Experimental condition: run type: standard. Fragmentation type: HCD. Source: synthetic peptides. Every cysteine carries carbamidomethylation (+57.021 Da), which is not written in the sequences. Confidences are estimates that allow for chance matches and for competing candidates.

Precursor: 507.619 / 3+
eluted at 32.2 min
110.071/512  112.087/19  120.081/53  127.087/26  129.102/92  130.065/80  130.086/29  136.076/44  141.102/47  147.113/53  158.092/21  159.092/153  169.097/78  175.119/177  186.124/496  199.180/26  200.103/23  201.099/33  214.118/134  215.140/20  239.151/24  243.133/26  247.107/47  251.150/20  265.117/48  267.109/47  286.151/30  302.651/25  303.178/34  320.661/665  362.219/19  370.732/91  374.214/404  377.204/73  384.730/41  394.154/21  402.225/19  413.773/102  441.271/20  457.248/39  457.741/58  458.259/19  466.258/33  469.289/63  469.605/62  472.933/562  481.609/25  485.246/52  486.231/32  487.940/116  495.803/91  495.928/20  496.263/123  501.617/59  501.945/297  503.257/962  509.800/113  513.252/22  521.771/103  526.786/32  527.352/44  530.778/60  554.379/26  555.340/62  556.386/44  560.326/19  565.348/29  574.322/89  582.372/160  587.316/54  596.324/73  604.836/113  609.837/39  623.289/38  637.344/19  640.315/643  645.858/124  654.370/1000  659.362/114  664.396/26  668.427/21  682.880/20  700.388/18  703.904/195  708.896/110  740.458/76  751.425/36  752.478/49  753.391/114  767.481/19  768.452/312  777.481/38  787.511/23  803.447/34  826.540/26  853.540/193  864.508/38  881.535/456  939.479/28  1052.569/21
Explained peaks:
- 110.07: H immonium
- 112.09: R-NH3 immonium
- 158.09: y1-NH3
- 159.09: W immonium
- 175.12: y1
- 186.12: a2
- 200.10: int AQ
- 214.12: b2
- 251.15: int LH
- 267.11: int HE
- 286.15: y2-NH3
- 303.18: y2
- 320.66: y5++
- 374.21: y3
- 377.20: y6++
- 384.73: b6++
- 441.27: b7++
- 469.29: b4
- 469.61: y11+++
- 485.25: y4-H2O
- 486.23: y4-NH3
- 501.62: precursor-H2O+++
- 501.95: precursor-NH3+++
- 503.26: y4
- 509.80: b8++
- 526.79: y8++
- 554.38: a5
- 555.34: int VRLW
- 565.35: b5-NH3
- 574.32: b9++
- 582.37: b5
- 596.32: y9-NH3++
- 604.84: y9++
- 609.84: b10++
- 623.29: y5-NH3
- 640.32: y5
- 645.86: y10-NH3++
- 654.37: y10++
- 703.90: y11++
- 740.46: a6
- 751.43: b6-NH3
- 768.45: b6
- 853.54: a7
- 864.51: b7-NH3
- 881.54: b7
- 939.48: y7
- 1052.57: y8
Peptide matches:
#1 NVVRLWLHEAQR | confident, 99%
Mods: none
Explained intensity: 73%
Neutral mass: 1519.835 Da
Order not fixed by the main ion series: none